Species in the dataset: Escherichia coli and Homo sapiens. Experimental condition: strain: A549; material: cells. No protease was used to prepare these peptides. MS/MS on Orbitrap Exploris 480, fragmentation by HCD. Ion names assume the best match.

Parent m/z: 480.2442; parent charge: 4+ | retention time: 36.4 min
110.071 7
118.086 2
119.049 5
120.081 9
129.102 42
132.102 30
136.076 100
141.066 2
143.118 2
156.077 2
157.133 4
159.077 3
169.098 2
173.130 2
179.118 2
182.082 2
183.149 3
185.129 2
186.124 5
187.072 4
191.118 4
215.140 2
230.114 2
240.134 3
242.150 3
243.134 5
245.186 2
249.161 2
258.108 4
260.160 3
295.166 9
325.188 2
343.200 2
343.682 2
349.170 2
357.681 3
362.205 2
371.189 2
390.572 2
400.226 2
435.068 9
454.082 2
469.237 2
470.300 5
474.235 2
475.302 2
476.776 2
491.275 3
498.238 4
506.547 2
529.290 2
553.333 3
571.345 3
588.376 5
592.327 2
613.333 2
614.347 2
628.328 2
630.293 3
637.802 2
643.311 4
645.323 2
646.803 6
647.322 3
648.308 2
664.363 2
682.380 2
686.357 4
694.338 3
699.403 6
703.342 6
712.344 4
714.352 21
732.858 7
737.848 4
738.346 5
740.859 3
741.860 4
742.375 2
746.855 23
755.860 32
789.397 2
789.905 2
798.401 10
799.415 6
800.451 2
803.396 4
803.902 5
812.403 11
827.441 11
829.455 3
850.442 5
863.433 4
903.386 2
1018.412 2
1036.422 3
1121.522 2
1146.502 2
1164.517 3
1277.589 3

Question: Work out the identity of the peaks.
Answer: 120.08 F immonium | 132.10 y1 | 136.08 Y immonium | 141.07 internal TG-H2O | 159.08 internal TG | 191.12 a2 | 295.17 y2 | 469.24 y8-NH3²⁺ | 475.30 b4 | 703.34 b13-H2O²⁺ | 712.34 b13²⁺ | 746.86 b14-H2O²⁺ | 755.86 b14²⁺ | 803.40 b15-H2O²⁺ | 803.90 b15-H2O²⁺ M+1 | 812.40 b15²⁺ | 863.43 b8

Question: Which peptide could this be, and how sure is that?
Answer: AFKKDTGDTRESSSIYI (confident, 99%)

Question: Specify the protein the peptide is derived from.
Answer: UDP-glucose 6-dehydrogenase (UGDH, O60701, Homo sapiens), residues 337 to 353.

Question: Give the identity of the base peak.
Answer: The ion Y immonium accounts for m/z 136.076: the immonium ion of tyrosine.

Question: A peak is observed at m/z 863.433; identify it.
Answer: The ion observed at m/z 863.433 is b8. It represents the first 8 residues (AFKKDTGD), charge 1+.